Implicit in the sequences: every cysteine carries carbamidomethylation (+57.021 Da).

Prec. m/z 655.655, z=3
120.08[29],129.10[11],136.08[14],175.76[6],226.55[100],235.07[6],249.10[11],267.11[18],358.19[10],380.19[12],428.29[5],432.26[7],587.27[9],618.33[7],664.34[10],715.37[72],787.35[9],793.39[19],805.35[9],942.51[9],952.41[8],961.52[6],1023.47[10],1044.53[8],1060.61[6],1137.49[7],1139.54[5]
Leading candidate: EHLYFDFANLPADREK, probability 0.99
PTMs: none
Calculated mass: 1963.9428 Da
Cleavages seen: 9 of 15
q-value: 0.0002
Neutral mass: 1963.943 Da
Stretches of unproven order: E1-H2, Y4-D6, A12-D13, R14-K16
Annotated peaks:
120.08[29] [imm. F],129.10[11] [y(1)-18],136.08[14] [imm. Y],175.76[6] [unknown],226.55[100] [unknown],235.07[6] [unknown],249.10[11] [b(2)-18],267.11[18] [b(2)],358.19[10] [y(6)^2],380.19[12] [b(3)],428.29[5] [unknown],432.26[7] [y(3)],587.27[9] [unknown],618.33[7] [y(5)],664.34[10] [unknown],715.37[72] [y(6)],787.35[9] [b(6)-18],793.39[19] [y(13)^2],805.35[9] [b(6)],942.51[9] [y(8)],952.41[8] [b(7)],961.52[6] [unknown],1023.47[10] [b(8)],1044.53[8] [unknown],1060.61[6] [unknown],1137.49[7] [b(9)],1139.54[5] [unknown]

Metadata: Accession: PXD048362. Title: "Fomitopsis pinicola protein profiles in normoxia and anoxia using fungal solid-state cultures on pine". Source species: Fomitopsis pinicola. The proteins had been digested by trypsin. The peptides were measured on Orbitrap Exploris 480.